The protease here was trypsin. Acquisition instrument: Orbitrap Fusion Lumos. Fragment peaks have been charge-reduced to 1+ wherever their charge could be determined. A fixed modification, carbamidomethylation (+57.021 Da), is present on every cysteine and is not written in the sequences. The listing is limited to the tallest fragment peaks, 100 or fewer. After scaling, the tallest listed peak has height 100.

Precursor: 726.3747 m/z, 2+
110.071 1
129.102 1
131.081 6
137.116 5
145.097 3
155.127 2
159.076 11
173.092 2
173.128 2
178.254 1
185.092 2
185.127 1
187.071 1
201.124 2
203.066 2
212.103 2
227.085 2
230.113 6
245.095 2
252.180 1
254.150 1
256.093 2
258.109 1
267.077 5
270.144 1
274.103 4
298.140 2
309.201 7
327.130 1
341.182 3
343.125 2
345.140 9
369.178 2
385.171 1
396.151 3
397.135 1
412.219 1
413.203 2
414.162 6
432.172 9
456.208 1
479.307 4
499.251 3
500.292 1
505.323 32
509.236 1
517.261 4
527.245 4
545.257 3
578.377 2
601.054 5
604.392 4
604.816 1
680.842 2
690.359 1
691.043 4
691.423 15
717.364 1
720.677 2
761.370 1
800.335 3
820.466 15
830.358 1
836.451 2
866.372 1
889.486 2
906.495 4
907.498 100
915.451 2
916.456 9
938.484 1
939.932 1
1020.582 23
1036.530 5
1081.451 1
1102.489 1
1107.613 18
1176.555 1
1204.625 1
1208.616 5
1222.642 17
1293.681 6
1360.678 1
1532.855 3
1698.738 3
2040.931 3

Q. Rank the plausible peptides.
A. SAADSISESVPVGPK[Label:13C(6)15N(2)] (prob. 0.99)

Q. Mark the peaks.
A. 155.127: y(1), 252.180: y(2), 309.201: y(3), 505.323: y(5), 604.392: y(6), 691.423: y(7), 820.466: y(8), 907.498: y(9), 1020.582: y(10), 1107.613: y(11), 1222.642: y(12), 1293.681: y(13), 159.076: b(2), 230.113: b(3), 345.140: b(4), 432.172: b(5), 545.257: b(6), 137.116: y(1)-H2O, 889.486: y(9)-H2O, 1204.625: y(12)-H2O, 212.103: b(3)-H2O, 327.130: b(4)-H2O, 414.162: b(5)-H2O, 527.245: b(6)-H2O, 830.358: b(9)-H2O, 131.081: a(2), 517.261: a(6), 173.128: internal-SI-CO, 187.071: internal-AD, 201.124: internal-SI, 203.066: internal-DS, 254.150: internal-PVG, 256.093: internal-ADS-H2O, 258.109: internal-AAD, 274.103: internal-ADS, 413.203: internal-ESVP